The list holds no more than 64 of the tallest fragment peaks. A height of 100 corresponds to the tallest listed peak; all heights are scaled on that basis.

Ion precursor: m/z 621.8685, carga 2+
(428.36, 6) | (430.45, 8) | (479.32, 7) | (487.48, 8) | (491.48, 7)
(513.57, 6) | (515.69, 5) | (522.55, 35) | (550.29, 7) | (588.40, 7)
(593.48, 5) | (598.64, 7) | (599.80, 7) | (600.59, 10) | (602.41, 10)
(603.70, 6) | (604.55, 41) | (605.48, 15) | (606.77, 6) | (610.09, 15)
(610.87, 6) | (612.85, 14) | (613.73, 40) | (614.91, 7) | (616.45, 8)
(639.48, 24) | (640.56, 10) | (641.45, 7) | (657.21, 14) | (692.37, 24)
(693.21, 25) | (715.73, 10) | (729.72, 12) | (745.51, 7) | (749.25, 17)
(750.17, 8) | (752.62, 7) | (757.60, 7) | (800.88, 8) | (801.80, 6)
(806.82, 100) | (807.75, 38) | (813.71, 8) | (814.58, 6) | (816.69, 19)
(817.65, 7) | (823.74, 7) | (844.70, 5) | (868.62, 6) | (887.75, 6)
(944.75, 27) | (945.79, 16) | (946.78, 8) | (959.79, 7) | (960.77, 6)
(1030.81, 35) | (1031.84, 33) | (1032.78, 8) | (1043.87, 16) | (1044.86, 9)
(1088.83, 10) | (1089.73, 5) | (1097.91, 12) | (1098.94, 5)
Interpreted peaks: 430.45 y4, 1030.81 y10, 612.85 precursor-18^2, 613.73 precursor-17^2
Suggested sequence: LVADESVVGIIK [0.90]
Elemental formula: C56H99N13O18 | Theoretical neutral mass: 1241.7231 Da | Cleavages seen: 2 of 11 | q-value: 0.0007 | Measured neutral mass: 1241.722 Da

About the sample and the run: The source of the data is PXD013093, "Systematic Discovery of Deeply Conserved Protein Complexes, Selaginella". Species sampled: Selaginella moellendorffii. The sample: run type: fraction series; material: green tissue; extract: native protein extract, size exclusion chromatography; fraction: SEC fraction 23. Proteolysis was carried out with trypsin. The instrument used was Orbitrap Fusion Lumos. Expect fragment mass errors of up to 0.5 m/z.